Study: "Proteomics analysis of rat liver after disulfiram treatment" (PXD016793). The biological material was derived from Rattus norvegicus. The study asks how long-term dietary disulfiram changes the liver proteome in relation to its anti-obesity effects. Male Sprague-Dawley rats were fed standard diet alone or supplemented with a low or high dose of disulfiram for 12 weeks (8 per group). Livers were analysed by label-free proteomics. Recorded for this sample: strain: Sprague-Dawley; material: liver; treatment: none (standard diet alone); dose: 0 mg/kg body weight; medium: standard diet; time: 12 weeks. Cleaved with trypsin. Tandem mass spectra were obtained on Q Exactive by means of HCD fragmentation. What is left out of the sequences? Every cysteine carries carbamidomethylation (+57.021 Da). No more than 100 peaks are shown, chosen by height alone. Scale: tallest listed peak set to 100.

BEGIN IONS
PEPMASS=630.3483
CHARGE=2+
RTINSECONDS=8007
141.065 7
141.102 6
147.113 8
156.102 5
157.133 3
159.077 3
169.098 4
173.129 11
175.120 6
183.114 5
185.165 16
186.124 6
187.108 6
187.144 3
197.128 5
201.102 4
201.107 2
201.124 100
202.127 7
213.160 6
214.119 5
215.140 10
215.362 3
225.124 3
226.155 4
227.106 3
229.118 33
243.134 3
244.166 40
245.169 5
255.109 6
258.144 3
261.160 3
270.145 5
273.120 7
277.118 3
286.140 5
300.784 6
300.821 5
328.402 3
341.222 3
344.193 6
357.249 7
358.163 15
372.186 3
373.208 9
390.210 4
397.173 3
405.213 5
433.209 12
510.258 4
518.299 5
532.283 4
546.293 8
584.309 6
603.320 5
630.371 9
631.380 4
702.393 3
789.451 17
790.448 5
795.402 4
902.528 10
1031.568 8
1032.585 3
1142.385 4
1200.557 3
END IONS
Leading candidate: DIELDGLFIPK (0.99)
Elemental formula: C59H94N12O18
Precursor error: +0.9 ppm
Backbone bonds with an ion: 6 of 10
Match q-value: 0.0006
Taxon: Rattus norvegicus
Neutral mass: 1258.682 Da
Order not shown by the fragments: D1-I2, D5-F8
Peak assignments: a2 at 201.124 | y2 at 244.166 | b2 at 229.118 | y7 at 789.451 | b3 at 358.163 | internal DGLF at 433.209 | y8 at 902.528 | internal IE-CO at 215.140 | y1 at 147.113 | y9 at 1031.568 | a2 13C at 202.127 | y3 at 357.249 | internal LDG at 286.140 | y2 13C at 245.169 | y7 13C at 790.448 | y2-H2O at 226.155 | internal IE-H2O at 225.124 | internal LF at 261.160 | internal IE at 243.134